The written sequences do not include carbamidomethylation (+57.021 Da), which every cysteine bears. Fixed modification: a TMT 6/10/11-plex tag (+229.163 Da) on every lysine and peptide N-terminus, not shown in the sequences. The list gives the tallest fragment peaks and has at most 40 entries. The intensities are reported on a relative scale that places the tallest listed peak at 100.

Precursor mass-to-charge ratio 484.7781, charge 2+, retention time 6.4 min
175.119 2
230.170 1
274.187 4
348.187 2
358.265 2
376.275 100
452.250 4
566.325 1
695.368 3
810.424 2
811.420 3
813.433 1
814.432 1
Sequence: AGHAEVR (confidence 90%)
Modifications: only the fixed ones | Chemical formula: C38[13C]4H70N13[15N]O12 | Intensity explained: 11% | Backbone bonds with an ion: 3 of 6 | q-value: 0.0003 | Source protein: MMS19 nucleotide excision repair protein homolog (MMS19, Q96T76) | Residues: 855-861 | Measured neutral mass: 967.542 Da | Stretches of unproven order: A1-A4
Ions assigned: 175.119: y1 | 274.187: y2 | 566.325: b4 | 695.368: b5 | 348.187: b5(2+) | 230.170: whole tag

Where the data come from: Taxonomy: Homo sapiens. The peptides result from digestion with trypsin. Instrument and fragmentation method: Orbitrap Fusion, HCD.